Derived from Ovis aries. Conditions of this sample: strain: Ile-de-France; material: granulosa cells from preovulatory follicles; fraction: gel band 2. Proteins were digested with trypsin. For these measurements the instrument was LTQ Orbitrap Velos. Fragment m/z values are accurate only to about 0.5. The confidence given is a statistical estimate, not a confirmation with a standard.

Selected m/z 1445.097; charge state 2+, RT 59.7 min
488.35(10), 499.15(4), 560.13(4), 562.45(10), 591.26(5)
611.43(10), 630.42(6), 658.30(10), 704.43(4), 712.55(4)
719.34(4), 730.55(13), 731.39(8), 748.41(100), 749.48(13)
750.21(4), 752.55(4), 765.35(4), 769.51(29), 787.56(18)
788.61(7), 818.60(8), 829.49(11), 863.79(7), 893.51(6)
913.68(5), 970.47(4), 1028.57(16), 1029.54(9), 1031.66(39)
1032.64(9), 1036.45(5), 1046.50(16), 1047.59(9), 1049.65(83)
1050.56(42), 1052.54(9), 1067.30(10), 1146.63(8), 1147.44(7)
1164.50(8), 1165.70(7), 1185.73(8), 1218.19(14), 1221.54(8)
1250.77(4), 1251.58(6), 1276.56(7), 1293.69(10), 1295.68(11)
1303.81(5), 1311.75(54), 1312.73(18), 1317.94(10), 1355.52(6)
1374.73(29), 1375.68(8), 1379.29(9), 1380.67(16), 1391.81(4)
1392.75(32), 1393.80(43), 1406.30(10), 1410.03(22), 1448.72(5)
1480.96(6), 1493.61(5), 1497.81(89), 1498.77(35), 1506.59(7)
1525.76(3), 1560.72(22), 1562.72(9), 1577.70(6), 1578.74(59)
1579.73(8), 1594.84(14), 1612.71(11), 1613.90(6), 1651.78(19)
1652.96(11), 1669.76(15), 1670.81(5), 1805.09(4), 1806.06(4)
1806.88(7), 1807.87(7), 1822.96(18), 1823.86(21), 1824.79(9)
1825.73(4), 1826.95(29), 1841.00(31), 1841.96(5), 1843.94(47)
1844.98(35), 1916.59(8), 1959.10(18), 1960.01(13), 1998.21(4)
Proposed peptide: EVVKSEDGSDC[Propionamide]GDADFDWDHTFSTR
Match probability: 90%
PTMs: propionamide on C11
Molecular formula: C121H173N33O48S
Intensity explained: 68%
Bonds covered: 10 of 24
Order taken from the database: V2-D7, G8-D10, A14-D15, F16-D17, W18-D19, T21-R25
Peak identities:
* 611.43 = y5
* 730.55 = y6-18
* 748.41 = y6
* 749.48 = y6 M+1
* 769.51 = b7-18
* 787.56 = b7
* 788.61 = b7 M+1
* 913.68 = b9-18
* 1028.57 = b10-18
* 1031.66 = y8-18
* 1046.50 = b10
* 1047.59 = b10 M+1
* 1049.65 = y8
* 1050.56 = y8 M+1
* 1146.63 = y9-18
* 1147.44 = y9-18 M+1
* 1293.69 = y10-18
* 1311.75 = y10
* 1312.73 = y10 M+1
* 1374.73 = b13-18
* 1380.67 = y24^2
* 1392.75 = b13
* 1497.81 = y12
* 1498.77 = y12 M+1
* 1560.72 = b15-18
* 1578.74 = b15
* 1579.73 = b15 M+1
* 1594.84 = y13-18
* 1612.71 = y13
* 1613.90 = y13 M+1
* 1651.78 = y14-18
* 1652.96 = y14-18 M+1
* 1669.76 = y14
* 1670.81 = y14 M+1
* 1822.96 = b17-18
* 1826.95 = y15-17
* 1841.00 = b17
* 1841.96 = b17 M+1
* 1843.94 = y15
* 1844.98 = y15 M+1